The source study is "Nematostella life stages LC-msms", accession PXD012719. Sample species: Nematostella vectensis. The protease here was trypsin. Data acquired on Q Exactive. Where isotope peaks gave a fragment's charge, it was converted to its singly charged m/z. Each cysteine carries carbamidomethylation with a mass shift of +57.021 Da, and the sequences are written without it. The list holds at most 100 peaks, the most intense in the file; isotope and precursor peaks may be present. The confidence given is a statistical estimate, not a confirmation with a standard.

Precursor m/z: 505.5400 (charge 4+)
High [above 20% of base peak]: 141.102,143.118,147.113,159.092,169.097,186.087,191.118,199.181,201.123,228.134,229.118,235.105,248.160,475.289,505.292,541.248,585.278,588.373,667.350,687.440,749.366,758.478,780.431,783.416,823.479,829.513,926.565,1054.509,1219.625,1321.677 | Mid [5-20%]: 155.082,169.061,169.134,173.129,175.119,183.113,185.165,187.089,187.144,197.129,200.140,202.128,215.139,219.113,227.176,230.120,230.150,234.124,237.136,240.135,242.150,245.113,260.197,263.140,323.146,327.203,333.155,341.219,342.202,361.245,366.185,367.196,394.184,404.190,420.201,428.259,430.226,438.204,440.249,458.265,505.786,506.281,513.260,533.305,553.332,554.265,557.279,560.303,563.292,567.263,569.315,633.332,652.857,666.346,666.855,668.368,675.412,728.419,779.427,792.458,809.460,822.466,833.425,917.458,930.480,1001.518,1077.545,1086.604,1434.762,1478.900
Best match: FANAHPVKDLPAAVLNLTK
Confidence in the match: 99%
Formula: C93H151N25O25
Calculated monoisotopic mass: 2018.1313 Da
Precursor error: -0.2 ppm
Intensity explained: 34%
Bond coverage: 14 of 18
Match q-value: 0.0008
Measured neutral mass: 2018.131 Da
Specificity: one end was not made by the enzyme
Residues whose order the peaks leave open: F1-A2, P6-V7, K8-L10
Peak annotations:
  147.113 y1
  191.118 a2
  219.113 b2
  230.150 y2-H2O
  240.135 PAA internal
  242.150 AAV internal
  248.160 y2
  323.146 NAH internal
  327.203 VLN internal
  333.155 b3
  341.219 LNL internal
  361.245 y3
  394.184 ANAH internal
  404.190 b4
  420.201 NAHP internal
  428.259 y12+++
  440.249 PVKD internal
  458.265 y4-NH3
  475.289 y4
  513.260 a5
  541.248 b5
  553.332 PVKDL internal
  588.373 y5
  666.855 b13++
  687.440 y6
  758.478 y7
  829.513 y8
  926.565 y9
  1478.900 y14